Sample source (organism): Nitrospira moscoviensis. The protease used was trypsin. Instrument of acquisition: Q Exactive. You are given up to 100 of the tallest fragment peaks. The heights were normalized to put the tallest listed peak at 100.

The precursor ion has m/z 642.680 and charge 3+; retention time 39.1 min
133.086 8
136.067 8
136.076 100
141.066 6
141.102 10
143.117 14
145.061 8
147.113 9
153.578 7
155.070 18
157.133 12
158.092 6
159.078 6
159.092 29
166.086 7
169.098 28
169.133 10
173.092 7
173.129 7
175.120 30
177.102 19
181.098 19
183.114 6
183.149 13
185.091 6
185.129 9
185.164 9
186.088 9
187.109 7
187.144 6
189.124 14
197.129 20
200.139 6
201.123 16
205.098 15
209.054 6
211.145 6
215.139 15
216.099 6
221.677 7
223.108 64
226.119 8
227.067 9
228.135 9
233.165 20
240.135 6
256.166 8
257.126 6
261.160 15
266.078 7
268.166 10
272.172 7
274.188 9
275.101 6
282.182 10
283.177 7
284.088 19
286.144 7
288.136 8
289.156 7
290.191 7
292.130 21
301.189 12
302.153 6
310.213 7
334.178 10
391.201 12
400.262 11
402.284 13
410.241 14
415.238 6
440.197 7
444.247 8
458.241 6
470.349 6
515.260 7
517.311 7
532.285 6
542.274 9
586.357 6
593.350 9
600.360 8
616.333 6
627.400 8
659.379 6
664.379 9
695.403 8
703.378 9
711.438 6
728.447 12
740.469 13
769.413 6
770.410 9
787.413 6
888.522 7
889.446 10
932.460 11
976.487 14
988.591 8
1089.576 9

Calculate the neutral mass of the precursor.
The expression (m/z − 1.00728) × 3 evaluates to 1925.018 Da.

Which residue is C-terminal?
Lysine, written K.

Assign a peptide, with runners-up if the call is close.
YQLFATLLSWADDVRK 99%

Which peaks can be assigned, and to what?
[(136.076, "Y immonium"), (147.113, "y(1)"), (159.092, "W immonium"), (275.101, "b(2)-NH3"), (292.130, "b(2)"), (402.284, "y(3)"), (517.311, "y(4)"), (703.378, "y(6)"), (889.446, "y(7)"), (976.487, "y(8)"), (1089.576, "y(9)")]

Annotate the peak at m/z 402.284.
The ion y(3) accounts for m/z 402.284: the last 3 residues (VRK), charge 1+.

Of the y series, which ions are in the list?
y1, y3, y4, y6, y7, y8 and y9.

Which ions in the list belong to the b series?
b2.